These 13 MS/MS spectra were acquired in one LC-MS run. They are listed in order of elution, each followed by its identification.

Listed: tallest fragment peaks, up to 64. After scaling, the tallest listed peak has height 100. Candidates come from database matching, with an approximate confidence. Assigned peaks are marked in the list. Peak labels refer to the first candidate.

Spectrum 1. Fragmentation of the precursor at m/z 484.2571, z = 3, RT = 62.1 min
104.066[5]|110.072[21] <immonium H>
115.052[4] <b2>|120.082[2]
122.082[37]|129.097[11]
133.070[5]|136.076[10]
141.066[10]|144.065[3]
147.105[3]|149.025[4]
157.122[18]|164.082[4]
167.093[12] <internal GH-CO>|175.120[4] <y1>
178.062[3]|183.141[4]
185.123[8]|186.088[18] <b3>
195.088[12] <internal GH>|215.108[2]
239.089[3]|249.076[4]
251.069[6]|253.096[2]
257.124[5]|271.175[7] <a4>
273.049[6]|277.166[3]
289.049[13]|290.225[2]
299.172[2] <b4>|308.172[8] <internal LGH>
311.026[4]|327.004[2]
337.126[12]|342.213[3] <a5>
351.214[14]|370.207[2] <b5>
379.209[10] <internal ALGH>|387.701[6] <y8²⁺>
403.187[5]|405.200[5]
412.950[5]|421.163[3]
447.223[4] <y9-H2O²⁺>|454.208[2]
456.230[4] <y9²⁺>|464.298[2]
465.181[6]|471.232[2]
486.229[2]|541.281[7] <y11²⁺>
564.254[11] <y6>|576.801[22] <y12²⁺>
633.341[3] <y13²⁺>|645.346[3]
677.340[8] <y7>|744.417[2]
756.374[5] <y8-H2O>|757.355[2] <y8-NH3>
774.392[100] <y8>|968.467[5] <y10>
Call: GGAIALGHPLGCTGAR
Posterior probability: 0.99
Precursor mass error: -1.1 ppm
Neutral mass: 1449.749 Da

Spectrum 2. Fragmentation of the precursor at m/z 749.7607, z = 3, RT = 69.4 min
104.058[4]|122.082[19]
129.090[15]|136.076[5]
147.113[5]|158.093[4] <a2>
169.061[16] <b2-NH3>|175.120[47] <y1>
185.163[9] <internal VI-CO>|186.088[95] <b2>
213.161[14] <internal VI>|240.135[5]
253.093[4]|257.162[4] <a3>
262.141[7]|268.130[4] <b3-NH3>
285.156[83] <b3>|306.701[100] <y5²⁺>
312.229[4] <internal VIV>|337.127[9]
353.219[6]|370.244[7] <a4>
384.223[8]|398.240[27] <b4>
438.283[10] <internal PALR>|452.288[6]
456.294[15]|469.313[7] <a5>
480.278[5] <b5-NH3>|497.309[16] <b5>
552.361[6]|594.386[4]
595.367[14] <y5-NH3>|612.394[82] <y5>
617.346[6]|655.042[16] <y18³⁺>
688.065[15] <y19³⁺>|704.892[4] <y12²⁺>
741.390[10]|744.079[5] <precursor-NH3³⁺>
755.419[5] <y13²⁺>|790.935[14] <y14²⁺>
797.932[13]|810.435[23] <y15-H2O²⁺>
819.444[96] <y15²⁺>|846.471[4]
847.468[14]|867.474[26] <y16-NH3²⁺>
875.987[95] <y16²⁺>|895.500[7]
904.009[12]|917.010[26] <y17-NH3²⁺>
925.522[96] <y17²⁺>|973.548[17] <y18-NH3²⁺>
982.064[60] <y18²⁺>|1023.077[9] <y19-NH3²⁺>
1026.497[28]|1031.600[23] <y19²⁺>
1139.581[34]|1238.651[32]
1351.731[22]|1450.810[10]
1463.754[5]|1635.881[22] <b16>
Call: GQVIVIGATNRPNSIDPALRR
Posterior probability: 0.99
Precursor mass error: -0.2 ppm
Neutral mass: 2246.260 Da

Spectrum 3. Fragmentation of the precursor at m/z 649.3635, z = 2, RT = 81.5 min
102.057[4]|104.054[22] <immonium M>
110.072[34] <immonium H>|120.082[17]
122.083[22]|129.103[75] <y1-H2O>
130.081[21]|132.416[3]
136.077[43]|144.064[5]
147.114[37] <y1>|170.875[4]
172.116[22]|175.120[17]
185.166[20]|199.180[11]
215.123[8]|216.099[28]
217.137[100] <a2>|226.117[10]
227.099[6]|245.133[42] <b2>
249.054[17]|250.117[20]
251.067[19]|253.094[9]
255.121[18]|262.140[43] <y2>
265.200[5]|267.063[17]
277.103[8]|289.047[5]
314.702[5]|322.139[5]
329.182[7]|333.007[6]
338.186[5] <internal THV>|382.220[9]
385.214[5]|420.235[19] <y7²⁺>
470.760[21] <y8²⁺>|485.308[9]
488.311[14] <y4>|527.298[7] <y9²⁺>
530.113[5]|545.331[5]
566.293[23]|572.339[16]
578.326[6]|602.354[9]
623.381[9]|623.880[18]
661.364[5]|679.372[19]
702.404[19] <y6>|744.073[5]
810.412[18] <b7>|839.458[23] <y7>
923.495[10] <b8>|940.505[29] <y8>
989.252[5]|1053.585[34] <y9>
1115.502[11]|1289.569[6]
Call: MILTHVDLIDK
Posterior probability: 0.99
Precursor mass error: +1.0 ppm
Neutral mass: 1296.712 Da

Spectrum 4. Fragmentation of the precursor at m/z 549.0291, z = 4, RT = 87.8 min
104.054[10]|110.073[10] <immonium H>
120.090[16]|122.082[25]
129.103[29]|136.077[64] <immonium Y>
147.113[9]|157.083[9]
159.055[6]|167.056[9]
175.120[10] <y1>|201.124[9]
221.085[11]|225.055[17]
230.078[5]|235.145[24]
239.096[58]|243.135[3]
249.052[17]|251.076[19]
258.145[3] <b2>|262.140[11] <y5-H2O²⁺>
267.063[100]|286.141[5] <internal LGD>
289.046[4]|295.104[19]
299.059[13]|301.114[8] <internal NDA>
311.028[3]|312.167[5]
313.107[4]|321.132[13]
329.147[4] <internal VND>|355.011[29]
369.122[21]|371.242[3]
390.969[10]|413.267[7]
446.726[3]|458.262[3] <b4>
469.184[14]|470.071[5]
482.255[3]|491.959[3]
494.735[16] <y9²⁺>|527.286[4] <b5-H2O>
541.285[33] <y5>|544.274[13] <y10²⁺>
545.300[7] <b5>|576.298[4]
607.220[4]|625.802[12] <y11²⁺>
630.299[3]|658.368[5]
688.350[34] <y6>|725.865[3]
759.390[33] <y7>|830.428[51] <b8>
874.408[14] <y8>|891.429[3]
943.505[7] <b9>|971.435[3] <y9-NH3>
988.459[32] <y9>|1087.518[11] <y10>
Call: KELSSLGDIYVNDAFGTAHR
Posterior probability: 0.99
Precursor mass error: +0.5 ppm
Neutral mass: 2192.087 Da

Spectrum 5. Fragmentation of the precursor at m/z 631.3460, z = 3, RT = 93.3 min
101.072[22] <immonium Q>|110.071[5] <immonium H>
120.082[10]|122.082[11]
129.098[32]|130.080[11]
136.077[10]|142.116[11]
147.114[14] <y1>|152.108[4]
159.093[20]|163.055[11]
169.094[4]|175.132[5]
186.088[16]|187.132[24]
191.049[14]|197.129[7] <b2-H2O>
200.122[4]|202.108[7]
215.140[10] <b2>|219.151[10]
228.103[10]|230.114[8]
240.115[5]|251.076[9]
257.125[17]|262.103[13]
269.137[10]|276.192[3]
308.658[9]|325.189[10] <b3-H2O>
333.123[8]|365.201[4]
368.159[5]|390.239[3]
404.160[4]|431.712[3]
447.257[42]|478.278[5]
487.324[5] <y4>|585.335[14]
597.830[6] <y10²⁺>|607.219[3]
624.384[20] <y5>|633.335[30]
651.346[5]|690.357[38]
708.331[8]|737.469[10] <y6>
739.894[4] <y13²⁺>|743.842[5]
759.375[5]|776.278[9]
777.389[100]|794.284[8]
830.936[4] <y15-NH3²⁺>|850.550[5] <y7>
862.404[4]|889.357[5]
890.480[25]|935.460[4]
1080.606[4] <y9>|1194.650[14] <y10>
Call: LTQAGQVNDDIIHNLIK
Posterior probability: 0.99
Precursor mass error: -0.1 ppm
Neutral mass: 1891.016 Da

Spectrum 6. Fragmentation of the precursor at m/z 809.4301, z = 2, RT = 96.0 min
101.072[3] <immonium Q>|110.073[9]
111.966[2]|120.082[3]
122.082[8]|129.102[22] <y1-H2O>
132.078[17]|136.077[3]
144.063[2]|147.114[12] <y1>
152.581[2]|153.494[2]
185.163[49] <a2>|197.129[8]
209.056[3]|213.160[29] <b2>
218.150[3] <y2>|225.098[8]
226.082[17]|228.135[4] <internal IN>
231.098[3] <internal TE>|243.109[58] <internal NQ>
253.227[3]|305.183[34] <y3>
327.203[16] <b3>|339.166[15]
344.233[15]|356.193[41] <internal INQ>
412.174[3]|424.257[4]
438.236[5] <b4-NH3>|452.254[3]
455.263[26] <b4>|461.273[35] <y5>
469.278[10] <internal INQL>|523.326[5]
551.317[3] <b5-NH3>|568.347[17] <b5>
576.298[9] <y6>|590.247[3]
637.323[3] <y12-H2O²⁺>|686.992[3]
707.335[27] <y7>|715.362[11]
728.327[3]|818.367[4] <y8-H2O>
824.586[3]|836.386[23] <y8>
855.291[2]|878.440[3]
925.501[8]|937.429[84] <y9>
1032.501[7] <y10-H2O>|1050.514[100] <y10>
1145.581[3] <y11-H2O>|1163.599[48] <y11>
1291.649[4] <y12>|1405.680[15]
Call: VINQLLTEMDGVSAK
Posterior probability: 0.99
Precursor mass error: +0.8 ppm
Source protein: Uncharacterized protein (GSPATT00021903001, A0E0B8)
Neutral mass: 1616.846 Da

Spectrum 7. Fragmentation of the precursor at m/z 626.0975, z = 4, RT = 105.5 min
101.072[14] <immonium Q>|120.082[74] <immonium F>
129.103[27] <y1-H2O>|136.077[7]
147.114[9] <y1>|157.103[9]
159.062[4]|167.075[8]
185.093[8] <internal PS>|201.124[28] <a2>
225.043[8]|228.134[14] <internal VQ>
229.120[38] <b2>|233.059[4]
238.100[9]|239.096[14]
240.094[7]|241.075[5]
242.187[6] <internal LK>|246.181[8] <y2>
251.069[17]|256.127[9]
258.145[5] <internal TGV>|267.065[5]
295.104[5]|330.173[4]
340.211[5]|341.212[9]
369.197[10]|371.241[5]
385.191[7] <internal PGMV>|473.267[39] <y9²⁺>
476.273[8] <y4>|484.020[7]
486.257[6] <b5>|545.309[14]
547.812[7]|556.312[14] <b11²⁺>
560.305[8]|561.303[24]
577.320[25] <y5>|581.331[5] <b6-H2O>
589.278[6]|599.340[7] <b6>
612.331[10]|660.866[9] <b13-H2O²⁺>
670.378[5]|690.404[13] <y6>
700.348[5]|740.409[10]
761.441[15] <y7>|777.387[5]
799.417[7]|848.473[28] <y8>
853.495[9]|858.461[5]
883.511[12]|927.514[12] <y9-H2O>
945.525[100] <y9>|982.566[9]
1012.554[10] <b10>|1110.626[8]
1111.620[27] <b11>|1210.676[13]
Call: VETGVLKPGMVVQFAPSAITTEVK
Posterior probability: 0.99
Precursor mass error: -0.1 ppm
Neutral mass: 2500.361 Da

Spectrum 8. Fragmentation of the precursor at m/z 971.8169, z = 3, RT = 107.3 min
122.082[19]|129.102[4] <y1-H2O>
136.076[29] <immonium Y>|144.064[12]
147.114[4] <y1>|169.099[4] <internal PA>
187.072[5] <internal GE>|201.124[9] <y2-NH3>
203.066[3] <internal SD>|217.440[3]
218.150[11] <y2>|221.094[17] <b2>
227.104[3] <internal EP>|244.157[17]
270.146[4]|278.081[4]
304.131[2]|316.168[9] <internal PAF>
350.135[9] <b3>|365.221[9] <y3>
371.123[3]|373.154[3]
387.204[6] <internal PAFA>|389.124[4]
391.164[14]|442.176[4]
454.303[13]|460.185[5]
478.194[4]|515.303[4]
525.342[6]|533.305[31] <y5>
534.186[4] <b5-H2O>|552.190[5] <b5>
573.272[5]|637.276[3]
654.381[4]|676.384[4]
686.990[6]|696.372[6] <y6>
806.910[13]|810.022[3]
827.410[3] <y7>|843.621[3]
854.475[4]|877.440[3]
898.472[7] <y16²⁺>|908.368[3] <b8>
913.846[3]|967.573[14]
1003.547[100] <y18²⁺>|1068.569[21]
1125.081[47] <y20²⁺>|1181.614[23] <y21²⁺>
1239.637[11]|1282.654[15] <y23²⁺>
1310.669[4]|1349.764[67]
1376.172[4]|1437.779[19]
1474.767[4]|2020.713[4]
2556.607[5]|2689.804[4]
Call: YGESDLNEPLAIRPTSETIMYPAFAK
Posterior probability: 0.90
Precursor mass error: +0.8 ppm
Neutral mass: 2912.429 Da

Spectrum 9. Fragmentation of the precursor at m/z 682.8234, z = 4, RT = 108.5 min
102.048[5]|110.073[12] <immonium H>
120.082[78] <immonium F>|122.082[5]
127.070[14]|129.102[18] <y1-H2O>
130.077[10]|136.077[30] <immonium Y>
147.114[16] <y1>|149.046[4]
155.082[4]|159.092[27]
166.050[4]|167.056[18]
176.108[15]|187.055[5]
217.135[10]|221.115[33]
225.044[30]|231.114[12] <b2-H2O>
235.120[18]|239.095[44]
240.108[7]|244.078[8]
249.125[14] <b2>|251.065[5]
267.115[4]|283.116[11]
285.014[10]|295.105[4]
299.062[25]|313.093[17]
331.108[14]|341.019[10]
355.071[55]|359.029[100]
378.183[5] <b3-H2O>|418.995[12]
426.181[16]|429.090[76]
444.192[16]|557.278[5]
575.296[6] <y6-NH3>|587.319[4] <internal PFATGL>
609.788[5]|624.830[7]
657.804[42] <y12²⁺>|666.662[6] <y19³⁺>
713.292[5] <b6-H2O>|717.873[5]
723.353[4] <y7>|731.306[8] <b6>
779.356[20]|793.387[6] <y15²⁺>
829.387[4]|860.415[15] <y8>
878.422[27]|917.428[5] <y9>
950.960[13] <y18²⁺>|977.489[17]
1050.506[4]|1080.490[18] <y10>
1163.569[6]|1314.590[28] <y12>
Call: FTFYDGPPFATGLPHYGHMCAGTIK
Posterior probability: 0.90
Precursor mass error: +1.1 ppm
Neutral mass: 2727.264 Da

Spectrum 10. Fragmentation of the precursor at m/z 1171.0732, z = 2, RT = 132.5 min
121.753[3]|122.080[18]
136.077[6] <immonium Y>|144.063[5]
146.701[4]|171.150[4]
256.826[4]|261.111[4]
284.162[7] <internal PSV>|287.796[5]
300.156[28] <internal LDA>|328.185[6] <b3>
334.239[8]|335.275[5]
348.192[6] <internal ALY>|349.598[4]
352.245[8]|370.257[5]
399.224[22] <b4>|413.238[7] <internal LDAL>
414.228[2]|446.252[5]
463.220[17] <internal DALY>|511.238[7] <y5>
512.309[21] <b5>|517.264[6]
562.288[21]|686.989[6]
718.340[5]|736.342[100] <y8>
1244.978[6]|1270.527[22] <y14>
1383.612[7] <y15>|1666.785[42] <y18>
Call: VLDALYPSVLGGTCCIPGAFGCGK
Posterior probability: 0.90
Precursor mass error: +0.1 ppm
Neutral mass: 2340.132 Da

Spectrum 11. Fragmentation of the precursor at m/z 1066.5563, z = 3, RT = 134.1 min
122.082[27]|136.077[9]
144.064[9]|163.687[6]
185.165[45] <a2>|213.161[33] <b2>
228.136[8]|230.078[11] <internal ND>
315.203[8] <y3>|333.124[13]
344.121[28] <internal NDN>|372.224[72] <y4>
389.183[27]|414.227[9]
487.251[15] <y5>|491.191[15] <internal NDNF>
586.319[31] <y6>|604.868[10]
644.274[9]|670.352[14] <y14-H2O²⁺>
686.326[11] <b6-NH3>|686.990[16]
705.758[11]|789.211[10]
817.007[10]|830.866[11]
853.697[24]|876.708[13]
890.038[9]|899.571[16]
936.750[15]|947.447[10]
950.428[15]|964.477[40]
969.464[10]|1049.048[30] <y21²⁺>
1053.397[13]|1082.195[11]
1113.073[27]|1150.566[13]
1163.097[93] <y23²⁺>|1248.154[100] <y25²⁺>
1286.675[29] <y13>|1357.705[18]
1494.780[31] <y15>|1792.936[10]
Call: VINDNFGIVEGLMTTVHASTATQLVVDGPAK
Posterior probability: 0.90
Precursor mass error: +1.0 ppm
Neutral mass: 3196.647 Da

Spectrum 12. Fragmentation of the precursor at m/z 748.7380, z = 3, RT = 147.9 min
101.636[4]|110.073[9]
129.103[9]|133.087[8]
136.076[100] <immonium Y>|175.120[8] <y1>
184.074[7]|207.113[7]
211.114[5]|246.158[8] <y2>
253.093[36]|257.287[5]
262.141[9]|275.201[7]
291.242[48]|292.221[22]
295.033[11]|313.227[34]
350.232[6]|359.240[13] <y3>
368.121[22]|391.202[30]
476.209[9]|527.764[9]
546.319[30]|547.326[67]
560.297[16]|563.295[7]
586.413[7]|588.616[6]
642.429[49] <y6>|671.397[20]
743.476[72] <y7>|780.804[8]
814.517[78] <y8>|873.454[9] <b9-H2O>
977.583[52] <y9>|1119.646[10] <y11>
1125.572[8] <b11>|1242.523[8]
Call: FGLTSGLTNYAAAYATGLLLAR
Posterior probability: 0.90
Precursor mass error: -1.3 ppm
Neutral mass: 2243.192 Da

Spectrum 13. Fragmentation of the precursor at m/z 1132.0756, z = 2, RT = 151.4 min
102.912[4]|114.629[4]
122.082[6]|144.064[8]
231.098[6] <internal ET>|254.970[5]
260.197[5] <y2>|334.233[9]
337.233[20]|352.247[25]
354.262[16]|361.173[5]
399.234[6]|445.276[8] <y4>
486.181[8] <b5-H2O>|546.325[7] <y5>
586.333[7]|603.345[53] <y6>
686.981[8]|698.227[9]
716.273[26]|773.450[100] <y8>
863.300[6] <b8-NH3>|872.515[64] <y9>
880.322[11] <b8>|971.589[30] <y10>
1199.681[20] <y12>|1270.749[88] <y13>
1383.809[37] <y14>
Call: SGETEDNFIADLVVGLGTGQIK
Posterior probability: 0.90
Precursor mass error: -0.6 ppm
Neutral mass: 2262.137 Da

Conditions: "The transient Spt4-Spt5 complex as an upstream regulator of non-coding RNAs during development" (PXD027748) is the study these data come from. The biological material was derived from Paramecium tetraurelia. Anti-FLAG M2 agarose immunoprecipitation from whole-cell lysates, glycine or 3xFLAG peptide elution; TCEP reduction, MMTS blocking, trypsin digestion; nanoACQUITY RP-18 nano-LC, 160 min ACN gradient, Q Exactive data-dependent MS/MS. Conditions of this sample: material: whole-cell extract; time: beginning of sexual cycle (meiosis); medium: WGP medium, then starved; extract: anti-FLAG immunoprecipitate. Digestion protease: trypsin. The spectra were recorded on Q Exactive.